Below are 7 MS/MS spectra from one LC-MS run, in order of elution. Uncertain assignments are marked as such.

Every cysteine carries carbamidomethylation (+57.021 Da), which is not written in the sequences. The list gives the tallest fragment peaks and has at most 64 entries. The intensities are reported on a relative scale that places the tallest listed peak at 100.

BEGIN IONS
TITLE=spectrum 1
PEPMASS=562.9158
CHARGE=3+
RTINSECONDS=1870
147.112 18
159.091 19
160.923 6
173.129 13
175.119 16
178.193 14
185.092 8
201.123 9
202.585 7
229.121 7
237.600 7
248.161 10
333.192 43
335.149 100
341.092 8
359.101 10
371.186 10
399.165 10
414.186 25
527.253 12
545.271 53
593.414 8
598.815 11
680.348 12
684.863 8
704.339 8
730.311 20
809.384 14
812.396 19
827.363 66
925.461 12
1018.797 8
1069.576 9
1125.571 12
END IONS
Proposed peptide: unassigned

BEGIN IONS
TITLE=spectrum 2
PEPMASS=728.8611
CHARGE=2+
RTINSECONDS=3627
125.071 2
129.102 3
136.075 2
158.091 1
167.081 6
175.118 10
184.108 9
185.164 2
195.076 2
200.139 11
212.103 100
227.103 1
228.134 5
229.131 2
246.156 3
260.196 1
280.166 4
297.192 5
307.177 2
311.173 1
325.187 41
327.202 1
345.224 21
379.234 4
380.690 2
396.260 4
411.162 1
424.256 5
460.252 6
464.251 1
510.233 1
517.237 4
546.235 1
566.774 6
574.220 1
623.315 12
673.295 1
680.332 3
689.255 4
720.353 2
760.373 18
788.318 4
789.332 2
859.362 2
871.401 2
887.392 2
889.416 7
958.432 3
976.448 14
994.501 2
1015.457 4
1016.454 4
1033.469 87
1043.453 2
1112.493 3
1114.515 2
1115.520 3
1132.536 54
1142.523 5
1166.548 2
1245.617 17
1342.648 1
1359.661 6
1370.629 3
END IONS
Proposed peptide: no confident match

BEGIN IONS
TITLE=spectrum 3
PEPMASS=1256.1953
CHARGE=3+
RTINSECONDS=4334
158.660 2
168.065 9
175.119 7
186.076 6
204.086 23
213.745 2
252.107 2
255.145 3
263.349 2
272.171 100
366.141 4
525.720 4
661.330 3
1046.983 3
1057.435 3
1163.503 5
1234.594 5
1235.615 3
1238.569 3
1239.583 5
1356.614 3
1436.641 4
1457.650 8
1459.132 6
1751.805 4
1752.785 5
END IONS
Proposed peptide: unassigned

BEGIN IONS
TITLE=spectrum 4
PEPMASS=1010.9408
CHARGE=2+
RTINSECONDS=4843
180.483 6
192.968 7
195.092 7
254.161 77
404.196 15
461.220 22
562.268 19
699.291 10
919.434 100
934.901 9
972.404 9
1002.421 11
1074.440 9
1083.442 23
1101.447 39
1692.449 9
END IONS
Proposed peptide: unknown

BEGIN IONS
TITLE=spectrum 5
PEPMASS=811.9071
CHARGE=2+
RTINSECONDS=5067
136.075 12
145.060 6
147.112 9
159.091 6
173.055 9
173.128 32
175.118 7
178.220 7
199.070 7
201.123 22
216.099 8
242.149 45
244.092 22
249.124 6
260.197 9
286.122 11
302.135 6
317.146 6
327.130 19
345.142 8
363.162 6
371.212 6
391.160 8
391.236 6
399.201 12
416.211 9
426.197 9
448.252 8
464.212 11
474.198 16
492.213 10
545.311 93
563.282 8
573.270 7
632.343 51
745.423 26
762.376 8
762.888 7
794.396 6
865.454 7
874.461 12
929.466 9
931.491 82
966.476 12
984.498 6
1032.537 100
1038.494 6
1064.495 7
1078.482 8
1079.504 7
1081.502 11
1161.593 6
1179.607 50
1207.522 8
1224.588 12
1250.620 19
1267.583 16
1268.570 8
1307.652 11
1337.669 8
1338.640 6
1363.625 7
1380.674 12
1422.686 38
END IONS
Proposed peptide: no reliable match

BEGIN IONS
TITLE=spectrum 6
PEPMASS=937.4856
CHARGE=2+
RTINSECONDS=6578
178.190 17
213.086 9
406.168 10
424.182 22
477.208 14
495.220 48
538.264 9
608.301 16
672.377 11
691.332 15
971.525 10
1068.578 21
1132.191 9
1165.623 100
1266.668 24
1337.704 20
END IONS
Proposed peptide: no confident match

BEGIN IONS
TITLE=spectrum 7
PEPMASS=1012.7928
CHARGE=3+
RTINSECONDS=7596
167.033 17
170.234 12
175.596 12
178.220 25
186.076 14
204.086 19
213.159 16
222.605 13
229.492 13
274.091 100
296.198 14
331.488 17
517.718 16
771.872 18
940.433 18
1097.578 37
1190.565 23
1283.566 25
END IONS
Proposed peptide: unassigned

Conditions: The sample material stems from Homo sapiens. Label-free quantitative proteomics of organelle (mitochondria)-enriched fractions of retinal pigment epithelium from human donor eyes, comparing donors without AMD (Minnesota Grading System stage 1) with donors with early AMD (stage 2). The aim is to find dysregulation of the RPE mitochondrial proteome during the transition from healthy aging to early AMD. RPE pellets freeze/thawed, differential centrifugation to organelle-enriched fraction; surfactant cocktail extraction, precipitation, on-pellet tryptic digestion; nano-LC (65 cm C18, 180 min) Orbitrap Fusion Lumos DDA, HCD, 240k MS1 (IonStar label-free). The protein sample was treated with trypsin for digestion. The measurements were made on Orbitrap Fusion Lumos.